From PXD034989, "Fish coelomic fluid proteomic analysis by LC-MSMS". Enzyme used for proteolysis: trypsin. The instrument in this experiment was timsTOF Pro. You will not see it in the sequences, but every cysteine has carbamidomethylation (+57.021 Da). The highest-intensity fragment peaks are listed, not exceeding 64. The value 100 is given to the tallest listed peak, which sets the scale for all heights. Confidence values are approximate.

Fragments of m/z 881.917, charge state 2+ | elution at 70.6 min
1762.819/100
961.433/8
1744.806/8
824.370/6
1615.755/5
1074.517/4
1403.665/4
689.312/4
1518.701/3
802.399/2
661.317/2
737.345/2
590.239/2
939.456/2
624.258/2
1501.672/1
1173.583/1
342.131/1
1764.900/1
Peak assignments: 1762.819 is prec; 961.433 is y8; 824.370 is y7; 1615.755 is y14; 1074.517 is y9; 1403.665 is y12; 689.312 is b6; 1518.701 is y13; 802.399 is b7; 661.317 is a6; 737.345 is y6; 590.239 is b5; 939.456 is b8; 624.258 is y5; 1501.672 is y13-NH3; 1173.583 is y10
Candidate peptides:
#1 FPDTEVLHSLSCMAR [high]
Molecular formula: C75H119N21O24S2; Theoretical neutral mass: 1761.8178 Da; Cleavages seen: 9 of 14; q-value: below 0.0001